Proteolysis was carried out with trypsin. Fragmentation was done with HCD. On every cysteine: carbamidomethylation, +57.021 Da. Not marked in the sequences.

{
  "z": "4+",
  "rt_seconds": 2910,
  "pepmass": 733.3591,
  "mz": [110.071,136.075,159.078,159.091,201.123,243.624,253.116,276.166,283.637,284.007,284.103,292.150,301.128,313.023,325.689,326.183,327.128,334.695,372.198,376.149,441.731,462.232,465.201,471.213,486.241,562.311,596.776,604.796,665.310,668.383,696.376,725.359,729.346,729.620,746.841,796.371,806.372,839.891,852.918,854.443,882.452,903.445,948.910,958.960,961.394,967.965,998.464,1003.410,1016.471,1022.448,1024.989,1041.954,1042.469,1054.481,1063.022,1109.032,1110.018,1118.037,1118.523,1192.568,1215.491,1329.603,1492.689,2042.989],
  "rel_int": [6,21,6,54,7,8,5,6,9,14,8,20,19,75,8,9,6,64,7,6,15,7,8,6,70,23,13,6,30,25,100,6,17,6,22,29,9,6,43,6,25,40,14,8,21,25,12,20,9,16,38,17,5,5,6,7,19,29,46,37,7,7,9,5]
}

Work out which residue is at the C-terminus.
Residue: lysine (K).

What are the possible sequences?
NTRNPIWNETLVYHGITDEDMQRK
Confidence: confident

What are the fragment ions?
[(110.071, "immonium H"), (136.075, "immonium Y"), (159.091, "immonium W"), (243.624, "b4++"), (283.637, "b5-NH3++"), (292.150, "b5++"), (301.128, "int. WN"), (372.198, "b3"), (441.731, "b7++"), (486.241, "b4"), (562.311, "y4"), (596.776, "y10++"), (604.796, "b10-H2O++"), (665.310, "y11++"), (668.383, "a6"), (696.376, "b6"), (746.841, "y12++"), (796.371, "y13++"), (806.372, "y6"), (852.918, "y14++"), (882.452, "b7"), (903.445, "y15++"), (958.960, "y16-H2O++"), (967.965, "y16++"), (1016.471, "y17-NH3++"), (1022.448, "y8"), (1024.989, "y17++"), (1063.022, "b18++"), (1109.032, "y18-H2O++"), (1118.037, "y18++"), (1118.523, "y9-NH3"), (1192.568, "y10"), (1329.603, "y11"), (1492.689, "y12")]

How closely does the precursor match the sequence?
The computed m/z is 733.3608; the error is therefore -2.3 ppm.

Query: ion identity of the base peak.
The signal at m/z 696.376 is annotated b6: the first 6 residues (NTRNPI), charge 1+.